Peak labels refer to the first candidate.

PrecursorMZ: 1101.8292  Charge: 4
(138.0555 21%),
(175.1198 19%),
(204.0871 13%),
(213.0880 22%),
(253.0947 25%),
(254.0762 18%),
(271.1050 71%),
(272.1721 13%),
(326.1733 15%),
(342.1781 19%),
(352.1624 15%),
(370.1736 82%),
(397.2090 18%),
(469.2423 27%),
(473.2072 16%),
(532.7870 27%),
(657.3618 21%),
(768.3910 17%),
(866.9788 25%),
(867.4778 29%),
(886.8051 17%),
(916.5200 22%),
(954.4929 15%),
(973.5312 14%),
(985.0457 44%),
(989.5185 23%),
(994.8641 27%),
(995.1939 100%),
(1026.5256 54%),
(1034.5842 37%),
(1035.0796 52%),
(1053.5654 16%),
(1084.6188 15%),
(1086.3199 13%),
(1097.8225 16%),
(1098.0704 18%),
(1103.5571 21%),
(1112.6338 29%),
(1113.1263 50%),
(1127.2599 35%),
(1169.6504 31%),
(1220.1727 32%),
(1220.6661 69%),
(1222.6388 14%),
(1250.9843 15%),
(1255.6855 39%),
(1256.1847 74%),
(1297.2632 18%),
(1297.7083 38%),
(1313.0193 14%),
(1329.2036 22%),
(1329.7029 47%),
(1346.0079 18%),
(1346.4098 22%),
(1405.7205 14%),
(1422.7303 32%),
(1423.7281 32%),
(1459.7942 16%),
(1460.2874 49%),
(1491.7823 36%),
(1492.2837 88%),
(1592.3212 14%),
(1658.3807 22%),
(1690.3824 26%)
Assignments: none
Peptide call: not identified
Precursor neutral mass: 4403.288 Da

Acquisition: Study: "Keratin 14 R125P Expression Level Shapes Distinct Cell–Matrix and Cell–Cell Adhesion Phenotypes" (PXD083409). The analysed material came from Homo sapiens. Sample conditions: material: integrin adhesion complexes from keratinocytes; time: 72 h culture; extract: DTBP-crosslinked integrin adhesion complex isolation, in-gel trypsin digestion. Enzymatic digestion was performed using trypsin. Analysis was carried out on Q Exactive HF.